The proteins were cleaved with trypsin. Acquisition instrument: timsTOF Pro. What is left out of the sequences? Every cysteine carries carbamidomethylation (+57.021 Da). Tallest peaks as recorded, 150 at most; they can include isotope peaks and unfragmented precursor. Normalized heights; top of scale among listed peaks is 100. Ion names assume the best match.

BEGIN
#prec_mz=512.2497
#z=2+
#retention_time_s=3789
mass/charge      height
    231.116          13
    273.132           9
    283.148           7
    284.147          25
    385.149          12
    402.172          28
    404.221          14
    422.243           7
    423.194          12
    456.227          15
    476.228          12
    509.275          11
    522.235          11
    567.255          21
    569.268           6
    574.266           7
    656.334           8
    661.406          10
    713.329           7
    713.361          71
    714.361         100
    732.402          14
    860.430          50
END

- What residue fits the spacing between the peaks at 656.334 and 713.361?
  The match is glycine (G): gap 57.027, residue mass 57.021.

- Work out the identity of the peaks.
  y3 +QFK (422.243), y4 +S (509.275), y5 +F (656.334), y6 +G (713.361), y7 +F (860.430), a2 (283.148)

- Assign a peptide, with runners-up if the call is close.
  {"YFGFSQFK": 0.99}

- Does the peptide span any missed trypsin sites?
  Zero.

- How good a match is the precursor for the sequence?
  The theoretical m/z is 512.2504, which gives an error of -1.3 ppm.

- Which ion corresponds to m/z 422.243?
  The peak at m/z 422.243 is y3: the last 3 residues (QFK), charge 1+.

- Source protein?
  DNA helicase RecQ (SAMN05444388_103268, A0A1M5KZ55), residues 15 to 22 (other genes whose proteins hold it: 1).